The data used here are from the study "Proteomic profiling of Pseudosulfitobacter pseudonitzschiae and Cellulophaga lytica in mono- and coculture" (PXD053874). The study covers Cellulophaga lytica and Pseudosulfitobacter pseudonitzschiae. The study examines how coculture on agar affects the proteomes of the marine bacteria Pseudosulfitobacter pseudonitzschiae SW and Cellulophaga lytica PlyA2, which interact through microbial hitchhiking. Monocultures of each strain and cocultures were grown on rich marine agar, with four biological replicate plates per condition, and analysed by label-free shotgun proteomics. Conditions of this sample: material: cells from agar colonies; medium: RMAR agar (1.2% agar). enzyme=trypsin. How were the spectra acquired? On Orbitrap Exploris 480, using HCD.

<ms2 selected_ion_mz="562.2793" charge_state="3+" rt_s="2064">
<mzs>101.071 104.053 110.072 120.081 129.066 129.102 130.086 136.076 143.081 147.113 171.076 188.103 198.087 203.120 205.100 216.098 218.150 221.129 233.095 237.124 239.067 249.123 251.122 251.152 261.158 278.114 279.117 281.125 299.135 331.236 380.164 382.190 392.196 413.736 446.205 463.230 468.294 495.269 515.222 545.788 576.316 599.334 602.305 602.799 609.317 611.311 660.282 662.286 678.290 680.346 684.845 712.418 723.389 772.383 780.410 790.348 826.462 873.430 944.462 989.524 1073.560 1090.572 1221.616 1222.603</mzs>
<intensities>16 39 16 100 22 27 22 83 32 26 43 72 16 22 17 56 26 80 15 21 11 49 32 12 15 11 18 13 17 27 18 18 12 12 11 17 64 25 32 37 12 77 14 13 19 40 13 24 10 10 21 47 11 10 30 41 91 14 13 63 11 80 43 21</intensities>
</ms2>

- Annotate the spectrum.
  [(120.08, "imm(F)"), (826.46, "y7+"), (136.08, "imm(Y)"), (221.13, "int(TF-CO)"), (1090.57, "y9+"), (599.33, "y5+"), (188.10, "a2+"), (468.29, "y4+"), (989.52, "y8+"), (216.10, "b2+"), (249.12, "int(TF)"), (712.42, "y6+"), (1221.62, "y10+"), (611.31, "y10++"), (104.05, "imm(M)"), (545.79, "y9++"), (251.12, "int(FM-CO)"), (129.10, "y1-H2O+"), (331.24, "y3+"), (218.15, "y2+"), (147.11, "y1+"), (495.27, "y8++"), (130.09, "y1-NH3+"), (684.85, "y11++"), (382.19, "int(LMH)"), (279.12, "int(FM)"), (380.16, "int(TFM)"), (299.14, "b3-H2O+"), (205.10, "int(MT-CO)"), (198.09, "b2-H2O+"), (110.07, "imm(H)"), (233.10, "int(MT)"), (602.31, "y10-H2O++"), (602.80, "y10-NH3++"), (413.74, "y7++"), (251.15, "int(HL)"), (278.11, "int(YN)"), (446.21, "b4-H2O+"), (678.29, "b6-H2O+")]

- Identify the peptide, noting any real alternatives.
  NTTFMTYNLMHLAK
Posterior probability: 0.99

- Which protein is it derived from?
  NADPH-dependent FMN reductase-like domain-containing protein (Celly_3132, F0RDZ4, Cellulophaga lytica), residues 199 to 212.

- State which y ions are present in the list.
  y1, y2, y3, y4, y5, y6, y7, y8, y9, y10 and y11.